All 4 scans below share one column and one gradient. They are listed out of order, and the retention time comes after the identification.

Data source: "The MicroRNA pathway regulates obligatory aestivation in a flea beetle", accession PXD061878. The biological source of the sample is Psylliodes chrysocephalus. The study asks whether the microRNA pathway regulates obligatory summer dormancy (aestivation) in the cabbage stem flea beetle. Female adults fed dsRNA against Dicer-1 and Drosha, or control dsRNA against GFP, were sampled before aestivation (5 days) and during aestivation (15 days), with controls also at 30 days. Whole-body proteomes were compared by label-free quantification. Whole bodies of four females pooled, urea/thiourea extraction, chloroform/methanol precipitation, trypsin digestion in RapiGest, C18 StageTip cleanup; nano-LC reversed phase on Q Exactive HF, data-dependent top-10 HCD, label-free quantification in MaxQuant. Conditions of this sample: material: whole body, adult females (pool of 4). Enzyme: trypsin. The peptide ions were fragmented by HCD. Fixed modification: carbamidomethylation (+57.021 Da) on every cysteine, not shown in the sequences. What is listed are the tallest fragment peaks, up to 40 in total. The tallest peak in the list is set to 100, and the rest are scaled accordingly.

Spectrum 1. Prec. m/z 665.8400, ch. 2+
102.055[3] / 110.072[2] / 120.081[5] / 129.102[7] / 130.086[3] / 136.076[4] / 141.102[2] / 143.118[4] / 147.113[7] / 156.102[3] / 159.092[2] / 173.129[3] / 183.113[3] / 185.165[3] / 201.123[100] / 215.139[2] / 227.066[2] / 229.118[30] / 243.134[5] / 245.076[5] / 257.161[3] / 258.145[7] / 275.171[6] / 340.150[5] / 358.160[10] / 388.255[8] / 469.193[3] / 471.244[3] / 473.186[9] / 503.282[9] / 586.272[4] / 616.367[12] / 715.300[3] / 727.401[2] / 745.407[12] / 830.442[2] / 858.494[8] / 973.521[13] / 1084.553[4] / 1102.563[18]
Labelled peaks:
mz,ion
147.113,y1
275.171,y2
388.255,y3
503.282,y4
616.367,y5
745.407,y6
858.494,y7
973.521,y8
1102.563,y9
229.118,b2
358.160,b3
473.186,b4
586.272,b5
129.102,y1-H2O
130.086,y1-NH3
257.161,y2-H2O
258.145,y2-NH3
727.401,y6-H2O
1084.553,y9-H2O
340.150,b3-H2O
201.123,a2
215.139,IE-CO internal
227.066,ED-H2O internal
243.134,IE internal
245.076,ED internal
471.244,IEDL internal
102.055,imm(E)
Candidate sequences:
- DIEDLELN(deam)LQK (99%)
Elution time: 62.1 minutes

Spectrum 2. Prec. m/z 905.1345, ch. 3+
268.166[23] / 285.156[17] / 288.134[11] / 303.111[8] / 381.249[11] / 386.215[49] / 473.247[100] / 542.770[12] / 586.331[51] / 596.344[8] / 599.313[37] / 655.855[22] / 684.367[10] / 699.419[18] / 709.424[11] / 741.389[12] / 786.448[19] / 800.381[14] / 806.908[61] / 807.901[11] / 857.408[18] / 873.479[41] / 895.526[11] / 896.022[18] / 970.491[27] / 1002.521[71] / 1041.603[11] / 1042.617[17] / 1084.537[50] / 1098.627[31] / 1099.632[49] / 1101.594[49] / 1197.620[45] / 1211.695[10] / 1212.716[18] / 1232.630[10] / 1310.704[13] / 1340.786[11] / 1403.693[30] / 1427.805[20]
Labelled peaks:
mz,ion
386.215,y3
473.247,y4
586.331,y5
699.419,y6
786.448,y7
873.479,y8
1002.521,y9
1101.594,y10
1232.630,y11
1403.693,y13
800.381,b7
857.408,b8
970.491,b9
1084.537,b10
1197.620,b11
1310.704,b12
285.156,y5-NH3++
303.111,GNM internal
Candidate sequences:
- VPLTEMEGINILGNMVESSILSPNR (95%)
Elution time: 88.4 minutes

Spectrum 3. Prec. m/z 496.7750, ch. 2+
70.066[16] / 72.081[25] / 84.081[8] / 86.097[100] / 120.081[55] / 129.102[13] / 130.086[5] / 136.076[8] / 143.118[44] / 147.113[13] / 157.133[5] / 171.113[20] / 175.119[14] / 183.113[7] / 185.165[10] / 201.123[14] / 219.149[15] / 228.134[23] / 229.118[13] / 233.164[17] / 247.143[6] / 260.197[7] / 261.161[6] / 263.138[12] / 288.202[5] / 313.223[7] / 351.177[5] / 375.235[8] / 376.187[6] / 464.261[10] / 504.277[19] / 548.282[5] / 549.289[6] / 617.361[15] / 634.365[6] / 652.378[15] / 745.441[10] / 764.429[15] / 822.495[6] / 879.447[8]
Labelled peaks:
mz,ion
175.119,y1
288.202,y2
375.235,y3
504.277,y4
617.361,y5
764.429,y6
229.118,b2
376.187,b3
201.123,a2
233.164,FL-CO internal
261.161,FL internal
86.097,imm(L/I)
120.081,imm(F)
Candidate sequences:
- LDFLQ(deam)SIR (99%)
Elution time: 56.5 minutes

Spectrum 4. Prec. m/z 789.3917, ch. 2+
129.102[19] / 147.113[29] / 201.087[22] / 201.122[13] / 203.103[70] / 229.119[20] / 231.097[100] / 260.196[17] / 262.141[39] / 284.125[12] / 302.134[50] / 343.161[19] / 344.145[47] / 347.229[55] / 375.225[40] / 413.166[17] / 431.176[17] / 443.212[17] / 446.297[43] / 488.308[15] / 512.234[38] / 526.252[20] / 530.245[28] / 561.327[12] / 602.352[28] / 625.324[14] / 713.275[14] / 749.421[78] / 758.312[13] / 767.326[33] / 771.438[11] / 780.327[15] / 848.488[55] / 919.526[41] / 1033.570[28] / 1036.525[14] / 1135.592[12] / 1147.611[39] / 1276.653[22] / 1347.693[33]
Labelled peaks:
mz,ion
147.113,y1
262.141,y2
375.225,y3
488.308,y4
602.352,y5
749.421,y6
848.488,y7
919.526,y8
1033.570,y9
1147.611,y10
1276.653,y11
1347.693,y12
231.097,b2
302.134,b3
431.176,b4
129.102,y1-H2O
284.125,b3-H2O
413.166,b4-H2O
713.275,b7-NH3
203.103,a2
201.087,EA internal
201.122,LD-CO internal
229.119,LD internal
Candidate sequences:
- TEAENNAVFNILDK (99%)
Elution time: 53.2 minutes